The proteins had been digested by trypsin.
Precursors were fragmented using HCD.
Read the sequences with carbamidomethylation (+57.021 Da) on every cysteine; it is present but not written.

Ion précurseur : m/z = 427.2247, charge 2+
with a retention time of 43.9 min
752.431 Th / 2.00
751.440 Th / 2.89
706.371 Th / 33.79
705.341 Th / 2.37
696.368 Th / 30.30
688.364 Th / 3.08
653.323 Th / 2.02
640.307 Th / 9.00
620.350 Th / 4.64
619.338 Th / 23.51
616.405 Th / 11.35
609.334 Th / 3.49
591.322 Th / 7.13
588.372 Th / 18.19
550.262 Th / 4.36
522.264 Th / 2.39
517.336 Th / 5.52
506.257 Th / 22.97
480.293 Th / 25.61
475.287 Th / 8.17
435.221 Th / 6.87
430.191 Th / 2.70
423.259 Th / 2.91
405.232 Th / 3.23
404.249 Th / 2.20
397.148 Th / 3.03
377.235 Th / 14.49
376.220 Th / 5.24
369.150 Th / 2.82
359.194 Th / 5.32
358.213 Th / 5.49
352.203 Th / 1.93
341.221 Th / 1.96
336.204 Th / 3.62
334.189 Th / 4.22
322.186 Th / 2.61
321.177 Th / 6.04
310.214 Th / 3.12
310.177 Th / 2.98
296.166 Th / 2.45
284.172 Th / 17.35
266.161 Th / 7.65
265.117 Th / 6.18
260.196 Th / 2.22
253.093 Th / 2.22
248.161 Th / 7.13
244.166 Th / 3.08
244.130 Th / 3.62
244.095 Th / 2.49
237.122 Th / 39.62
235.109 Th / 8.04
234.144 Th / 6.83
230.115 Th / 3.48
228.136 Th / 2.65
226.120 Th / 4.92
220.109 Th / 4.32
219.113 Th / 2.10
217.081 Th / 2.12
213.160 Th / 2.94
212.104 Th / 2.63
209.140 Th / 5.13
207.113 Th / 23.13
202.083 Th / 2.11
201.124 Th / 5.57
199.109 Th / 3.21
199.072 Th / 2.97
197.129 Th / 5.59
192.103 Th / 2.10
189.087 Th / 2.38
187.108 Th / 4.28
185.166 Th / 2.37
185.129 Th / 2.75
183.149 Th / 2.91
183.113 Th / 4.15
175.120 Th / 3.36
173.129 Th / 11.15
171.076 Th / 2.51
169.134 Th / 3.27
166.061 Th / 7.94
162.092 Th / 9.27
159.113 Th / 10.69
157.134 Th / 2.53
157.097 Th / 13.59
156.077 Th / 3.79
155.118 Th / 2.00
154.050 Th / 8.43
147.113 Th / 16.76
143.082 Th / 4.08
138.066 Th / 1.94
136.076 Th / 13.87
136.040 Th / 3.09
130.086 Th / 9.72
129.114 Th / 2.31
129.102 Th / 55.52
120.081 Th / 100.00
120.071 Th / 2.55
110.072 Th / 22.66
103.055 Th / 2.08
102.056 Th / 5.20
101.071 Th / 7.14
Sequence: FSLANSSK
Match probability: 99%
Next best: none in contention
PTMs: none; Precursor error: +0.8 ppm; Matched intensity: 38%; Cleavages seen: 7 of 7
Peak annotations:
y1 147.113
y2 234.144
y3 321.177
y4 435.221
y5 506.257
y6 619.338
y6²⁺ 310.177
y7 706.371
b2 235.109
y1-H2O 129.102
y1-NH3 130.086
y7-H2O 688.364
a2 207.113
imm(F) 120.081
Apparently also in the isolation window: TYLVQTK, charge 2, m/z 426.75; its peaks: y2 248.161, b2 265.117, y3 376.220, y4 475.287, y5 588.372, y6 751.440